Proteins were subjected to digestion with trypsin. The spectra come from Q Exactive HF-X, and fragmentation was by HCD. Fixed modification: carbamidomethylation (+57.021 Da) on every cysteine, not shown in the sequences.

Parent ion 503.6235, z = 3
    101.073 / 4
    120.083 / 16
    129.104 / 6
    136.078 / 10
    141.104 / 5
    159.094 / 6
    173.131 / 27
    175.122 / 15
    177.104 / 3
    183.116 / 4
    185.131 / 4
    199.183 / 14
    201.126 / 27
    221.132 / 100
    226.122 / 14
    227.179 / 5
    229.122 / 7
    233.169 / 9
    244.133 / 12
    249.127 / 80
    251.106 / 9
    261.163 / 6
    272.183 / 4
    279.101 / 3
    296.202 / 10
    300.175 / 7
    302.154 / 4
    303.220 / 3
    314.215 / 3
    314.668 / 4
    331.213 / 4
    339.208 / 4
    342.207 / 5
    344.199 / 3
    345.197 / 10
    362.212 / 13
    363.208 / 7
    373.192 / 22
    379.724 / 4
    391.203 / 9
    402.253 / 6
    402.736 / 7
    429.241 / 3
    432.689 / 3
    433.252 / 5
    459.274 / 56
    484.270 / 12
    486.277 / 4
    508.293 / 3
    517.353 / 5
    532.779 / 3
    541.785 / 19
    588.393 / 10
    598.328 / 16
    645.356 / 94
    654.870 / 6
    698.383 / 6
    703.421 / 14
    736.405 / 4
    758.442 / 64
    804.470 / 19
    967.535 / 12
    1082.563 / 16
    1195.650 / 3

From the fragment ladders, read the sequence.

A neutral mass of 1507.849 Da follows from the precursor at m/z 503.6235 with charge 3+.

y-ion series, C-terminus onward, starting at 19.018 (water plus a proton):
y1 175.122: +156.104 = R
y2 303.220: +128.098 = K
y4 517.353: +214.133 = possibly L/I + T
y5 588.393: +71.040 = A
y6 703.421: +115.028 = D
y7 804.470: +101.049 = T
y8 967.535: +163.065 = Y
y9 1082.563: +115.028 = D
y10 1195.650: +113.087 = L/I
What is left from the last y ion to MH+: 313.21 = a gap, left open

From the N-terminus, the b series, with one proton (1.007) as its origin:
b2 201.126: +200.119 = possibly L/I + S, or T + V
b3 314.215: +113.089 = L/I

Partial sequence: [200.119 Da]LLDYTDA[214.133 Da]KR. Read L as L or I.

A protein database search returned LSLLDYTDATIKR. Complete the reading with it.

200.119 Da is LS, whose residues add up to 200.116.
214.133 Da is TI, whose residues add up to 214.132.
Its calculated mass is 1507.825 Da, and the precursor gives 1507.849.

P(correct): 0.99
Peak identities: {"immonium Y": 136.078, "a2": 173.131, "y1": 175.122, "b2-H2O": 183.116, "b2": 201.126, "b3-H2O": 296.202, "y2": 303.220, "b3": 314.215, "internal LLD": 342.207, "y7++": 402.736, "internal SLLD": 429.241, "y8++": 484.270, "y4": 517.353, "y9-H2O++": 532.779, "y9++": 541.785, "y5": 588.393, "y10++": 598.328, "y11++": 654.870, "y12++": 698.383, "y6": 703.421, "y7": 804.470, "y8": 967.535, "y9": 1082.563, "y10": 1195.650}